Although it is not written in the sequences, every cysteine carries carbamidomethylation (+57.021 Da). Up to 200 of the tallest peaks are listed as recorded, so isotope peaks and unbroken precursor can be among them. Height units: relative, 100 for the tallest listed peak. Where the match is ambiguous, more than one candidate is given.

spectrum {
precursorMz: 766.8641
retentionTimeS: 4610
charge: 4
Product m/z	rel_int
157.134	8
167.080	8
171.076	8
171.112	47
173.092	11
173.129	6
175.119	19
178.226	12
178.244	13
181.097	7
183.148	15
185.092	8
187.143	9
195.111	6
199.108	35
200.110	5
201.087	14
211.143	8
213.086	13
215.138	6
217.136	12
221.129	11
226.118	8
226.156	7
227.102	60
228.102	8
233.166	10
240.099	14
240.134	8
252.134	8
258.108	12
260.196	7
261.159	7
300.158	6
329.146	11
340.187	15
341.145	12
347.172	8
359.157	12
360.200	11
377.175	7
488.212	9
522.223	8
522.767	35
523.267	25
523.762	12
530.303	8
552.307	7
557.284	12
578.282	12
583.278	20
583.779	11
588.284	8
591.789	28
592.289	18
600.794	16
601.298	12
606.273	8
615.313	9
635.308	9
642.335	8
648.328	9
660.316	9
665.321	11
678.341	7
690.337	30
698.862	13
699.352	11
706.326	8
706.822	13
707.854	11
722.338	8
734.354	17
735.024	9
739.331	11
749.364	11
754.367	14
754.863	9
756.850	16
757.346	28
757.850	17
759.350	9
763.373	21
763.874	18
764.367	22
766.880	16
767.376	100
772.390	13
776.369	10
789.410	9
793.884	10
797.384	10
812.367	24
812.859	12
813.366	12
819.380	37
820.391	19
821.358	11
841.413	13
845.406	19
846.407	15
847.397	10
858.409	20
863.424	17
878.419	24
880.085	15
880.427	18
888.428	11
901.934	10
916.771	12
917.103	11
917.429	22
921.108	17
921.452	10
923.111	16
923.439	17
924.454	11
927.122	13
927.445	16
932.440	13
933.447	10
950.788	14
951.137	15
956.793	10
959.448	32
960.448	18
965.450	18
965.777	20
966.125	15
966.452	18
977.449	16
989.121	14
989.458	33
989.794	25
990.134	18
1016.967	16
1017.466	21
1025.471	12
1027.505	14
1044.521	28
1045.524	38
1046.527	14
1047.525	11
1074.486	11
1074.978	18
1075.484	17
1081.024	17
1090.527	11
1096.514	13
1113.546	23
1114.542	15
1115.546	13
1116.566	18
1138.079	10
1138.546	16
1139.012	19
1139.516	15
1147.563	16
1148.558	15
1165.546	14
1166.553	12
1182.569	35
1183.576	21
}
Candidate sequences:
  VAEQTFIKDDYLETLSS(ph)PKECGLGQR | 95%
Chemical formula: C129H207N34O48PS
Calculated monoisotopic mass: 3063.4260 Da
Mass error: +0.4 ppm
Share of listed intensity explained: 35%
Bond coverage: 17 of 25
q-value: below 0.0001
Source protein: SH3-containing GRB2-like protein 3-interacting protein 1 (Sgip1, Q8VD37)
Location: 382-407
Precursor neutral mass: 3063.427 Da
Fragment assignments: 171.112 b2; 175.119 y1; 300.158 b3; 329.146 internal AEQ; 341.145 internal EQT-H2O; 359.157 internal EQT; 360.200 y3; 522.223 internal KDDY; 522.767 y9++; 523.267 y9++ iso1; 530.303 y5; 557.284 y10-H3PO4++; 600.794 y11-H3PO4++; 601.298 y11-H3PO4++ iso1; 606.273 y10++; 690.337 y6; 706.326 y12++; 706.822 y12++ iso1; 707.854 y13-H3PO4++; 749.364 b19+++; 756.850 y13++; 757.346 y13++ iso1; 757.850 y13++ iso2; 759.350 y19+++; 772.390 b7-NH3; 789.410 b7; 812.367 y14-H2O++; 819.380 y7; 820.391 y7 iso1; 821.358 y14++; 959.448 y16++; 965.450 y24+++; 965.777 y24+++ iso1; 989.121 y25+++; 989.458 y25+++ iso1; 989.794 y25+++ iso2; 990.134 y25+++ iso3; 1016.967 y17++; 1017.466 y17++ iso1; 1025.471 y18-H3PO4++; 1027.505 y9-NH3; 1044.521 y9; 1074.486 y18++; 1074.978 y18++ iso1; 1075.484 y18++ iso2; 1113.546 y10-H3PO4; 1114.542 y10-H3PO4 iso1; 1115.546 y10-H3PO4 iso2; 1147.563 b10; 1148.558 b10 iso1

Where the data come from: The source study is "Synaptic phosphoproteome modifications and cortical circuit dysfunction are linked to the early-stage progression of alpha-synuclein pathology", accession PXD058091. The sample was sourced from Mus musculus. Digestion: trypsin. Fragmentation was carried out by HCD, with Orbitrap Fusion Lumos as the instrument.